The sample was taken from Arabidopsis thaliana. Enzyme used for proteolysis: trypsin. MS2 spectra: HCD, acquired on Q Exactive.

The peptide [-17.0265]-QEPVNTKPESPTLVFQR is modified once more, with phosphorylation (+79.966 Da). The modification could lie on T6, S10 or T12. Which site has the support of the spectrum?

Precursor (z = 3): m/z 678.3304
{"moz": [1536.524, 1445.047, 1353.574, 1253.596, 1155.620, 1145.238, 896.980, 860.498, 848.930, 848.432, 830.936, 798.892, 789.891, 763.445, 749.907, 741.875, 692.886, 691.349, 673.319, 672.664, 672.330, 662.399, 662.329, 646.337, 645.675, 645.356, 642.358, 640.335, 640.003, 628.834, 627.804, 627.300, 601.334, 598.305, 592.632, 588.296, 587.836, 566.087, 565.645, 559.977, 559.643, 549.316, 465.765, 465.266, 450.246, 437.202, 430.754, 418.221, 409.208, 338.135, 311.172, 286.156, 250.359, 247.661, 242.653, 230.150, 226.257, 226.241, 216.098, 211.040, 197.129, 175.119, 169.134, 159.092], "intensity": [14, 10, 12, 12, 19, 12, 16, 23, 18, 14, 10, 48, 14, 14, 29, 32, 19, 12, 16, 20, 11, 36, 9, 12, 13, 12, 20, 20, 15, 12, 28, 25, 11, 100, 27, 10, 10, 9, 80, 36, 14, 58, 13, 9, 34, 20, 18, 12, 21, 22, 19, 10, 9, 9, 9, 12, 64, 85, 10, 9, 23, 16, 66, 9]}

When tested against y7²⁺ at 430.754, y6 at 763.445 and y7 at 860.498, the placement at S10 holds and the placement at T12 does not. The ions y10²⁺ at 627.300, y11²⁺ at 691.349 and y10 at 1253.596 fit S10 and not T6. Site: S10. Peptide: [-17.0265]-QEPVNTKPES[+79.9663]PTLVFQR.

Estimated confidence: almost certain, 99%
Interpreted peaks:
* 175.119 = y1 +R
* 450.246 = y3 +FQ
* 549.316 = y4 +V
* 662.399 = y5 +L
* 763.445 = y6 +T
* 860.498 = y7 +P
* 430.754 = y7²⁺
* 1253.596 = y10 +PES[+79.9663]
* 627.300 = y10²⁺
* 691.349 = y11²⁺ +K
* 741.875 = y12²⁺ +T
* 798.892 = y13²⁺ +N
* 848.432 = y14²⁺ +V
* 598.305 = y15³⁺ +P
* 338.135 = b3 +[-17.0265]-QEP
* 437.202 = b4 +V
* 465.266 = y8-H3PO4²⁺
* 1155.620 = y10-H3PO4
* 642.358 = y11-H3PO4²⁺
* 692.886 = y12-H3PO4²⁺
* 749.907 = y13-H3PO4²⁺
* 789.891 = y13-H2O²⁺
* 1353.574 = b12-H2O
* 409.208 = a4
* 645.675 = p-H3PO4³⁺
* 672.330 = p-H2O³⁺
* 311.172 = internal PVN
* 627.804 = y10²⁺ iso1
* 672.664 = p-H2O³⁺ iso1
* 848.930 = y14²⁺ iso1